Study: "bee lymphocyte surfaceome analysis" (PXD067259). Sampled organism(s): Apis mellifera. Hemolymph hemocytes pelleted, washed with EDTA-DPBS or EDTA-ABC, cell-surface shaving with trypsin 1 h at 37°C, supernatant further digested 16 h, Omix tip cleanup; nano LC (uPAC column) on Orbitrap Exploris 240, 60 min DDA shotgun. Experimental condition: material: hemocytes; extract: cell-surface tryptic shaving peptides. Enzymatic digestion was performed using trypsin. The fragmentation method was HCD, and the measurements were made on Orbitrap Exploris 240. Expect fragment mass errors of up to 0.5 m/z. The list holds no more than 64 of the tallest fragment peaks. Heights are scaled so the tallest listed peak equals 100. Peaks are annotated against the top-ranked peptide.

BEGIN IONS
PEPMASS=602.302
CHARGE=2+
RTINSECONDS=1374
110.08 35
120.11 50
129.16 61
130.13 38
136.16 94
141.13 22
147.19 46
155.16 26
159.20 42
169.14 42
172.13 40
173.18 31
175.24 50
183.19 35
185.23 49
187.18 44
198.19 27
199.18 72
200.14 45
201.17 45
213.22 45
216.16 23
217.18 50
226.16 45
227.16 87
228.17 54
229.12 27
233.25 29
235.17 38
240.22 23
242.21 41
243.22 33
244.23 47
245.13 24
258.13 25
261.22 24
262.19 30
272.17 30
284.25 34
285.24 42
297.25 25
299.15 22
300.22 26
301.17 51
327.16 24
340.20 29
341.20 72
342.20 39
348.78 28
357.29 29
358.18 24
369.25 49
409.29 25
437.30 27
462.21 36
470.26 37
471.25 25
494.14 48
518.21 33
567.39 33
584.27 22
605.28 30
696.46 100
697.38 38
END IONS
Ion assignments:
* 175.24 = y1
* 199.18 = a2
* 227.16 = b2
* 272.17 = y2
* 300.22 = y5^2
* 340.20 = b3
* 348.78 = y6^2
* 369.25 = y3
* 409.29 = a4
* 437.30 = b4
* 470.26 = y4
* 605.28 = b6
* 696.46 = y6
* 697.38 = y6 13C
ID: [-17.0265]-QDLPAPETPPR
P(correct): 0.99
Elemental formula: C53H82N14O18
Intensity explained: 25%
Backbone bonds with an ion: 9 of 10
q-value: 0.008
Residues the ladder does not order: Q1-D2